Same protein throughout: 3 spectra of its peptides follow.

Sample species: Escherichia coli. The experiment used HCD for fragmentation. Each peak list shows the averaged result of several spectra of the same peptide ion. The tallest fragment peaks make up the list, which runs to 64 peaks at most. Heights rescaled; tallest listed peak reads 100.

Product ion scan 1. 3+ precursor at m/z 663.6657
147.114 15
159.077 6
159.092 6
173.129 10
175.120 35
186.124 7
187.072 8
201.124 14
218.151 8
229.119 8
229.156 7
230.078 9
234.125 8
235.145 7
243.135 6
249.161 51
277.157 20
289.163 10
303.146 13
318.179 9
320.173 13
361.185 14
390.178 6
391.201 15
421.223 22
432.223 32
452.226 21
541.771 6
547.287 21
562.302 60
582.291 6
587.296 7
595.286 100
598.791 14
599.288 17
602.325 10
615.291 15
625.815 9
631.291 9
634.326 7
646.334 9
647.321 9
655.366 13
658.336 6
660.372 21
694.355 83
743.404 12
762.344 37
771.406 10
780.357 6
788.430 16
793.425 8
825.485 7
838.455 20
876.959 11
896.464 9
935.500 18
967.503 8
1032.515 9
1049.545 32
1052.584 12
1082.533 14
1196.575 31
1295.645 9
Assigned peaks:
175.120 → y1
361.185 → y3
432.223 → y4
452.226 → int(SNLH)
541.771 → b10²⁺
582.291 → int(PALADN)
587.296 → a5
595.286 → y5
598.791 → b11²⁺
599.288 → b11²⁺ isotope
615.291 → b5
694.355 → y6
793.425 → y7
896.464 → b8
967.503 → b9
1082.533 → b10
1196.575 → b11
1295.645 → b12
Best candidate: YSNLHPALADNVVYAADR
Estimated confidence: high
Other contenders: none close

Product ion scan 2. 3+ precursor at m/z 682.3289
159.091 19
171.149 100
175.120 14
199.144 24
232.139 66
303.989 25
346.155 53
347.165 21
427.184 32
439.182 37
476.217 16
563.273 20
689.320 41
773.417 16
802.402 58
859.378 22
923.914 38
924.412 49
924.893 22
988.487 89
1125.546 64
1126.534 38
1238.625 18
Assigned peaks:
159.091 → Imm-W
171.149 → a2
175.120 → y1
199.144 → b2
232.139 → y2
347.165 → y3
476.217 → y4
563.273 → y9²⁺
689.320 → y6
802.402 → y7
923.914 → y16²⁺
924.412 → y16²⁺ isotope
988.487 → y8
1125.546 → y9
1126.534 → y9 isotope
1238.625 → y10
Best candidate: VVGDSEGYLHWINVEDGR
Estimated confidence: high
Other contenders: none close

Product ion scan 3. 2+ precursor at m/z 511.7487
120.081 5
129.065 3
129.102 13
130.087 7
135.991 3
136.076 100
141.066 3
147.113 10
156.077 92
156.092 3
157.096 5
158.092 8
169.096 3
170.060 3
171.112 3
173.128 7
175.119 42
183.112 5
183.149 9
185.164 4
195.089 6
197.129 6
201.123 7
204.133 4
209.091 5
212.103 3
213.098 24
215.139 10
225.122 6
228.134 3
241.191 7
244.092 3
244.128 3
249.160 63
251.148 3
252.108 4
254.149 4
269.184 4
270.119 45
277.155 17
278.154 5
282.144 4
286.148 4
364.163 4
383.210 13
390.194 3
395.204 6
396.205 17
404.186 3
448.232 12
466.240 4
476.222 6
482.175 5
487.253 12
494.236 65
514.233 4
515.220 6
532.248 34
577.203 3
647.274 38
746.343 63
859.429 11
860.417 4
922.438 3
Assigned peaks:
136.076 → Imm-Y
158.092 → y1-NH3
175.119 → y1
244.092 → int(DQ)
249.160 → a2
277.155 → b2
278.154 → b2 isotope
404.186 → y3
514.233 → y4-H2O
515.220 → y4-NH3
532.248 → y4
647.274 → y5
746.343 → y6
859.429 → y7
Best candidate: YLVDQNDR
Estimated confidence: high
Other contenders: none close

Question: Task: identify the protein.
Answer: Outer membrane protein assembly factor BamB (bamB, P77774).

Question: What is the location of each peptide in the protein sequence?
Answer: YSNLHPALADNVVYAADR (60-77), YLVDQNDR (297-304), VVGDSEGYLHWINVEDGR (338-355).

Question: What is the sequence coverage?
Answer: The peptides cover 44 of the 392 residues, i.e. 11%.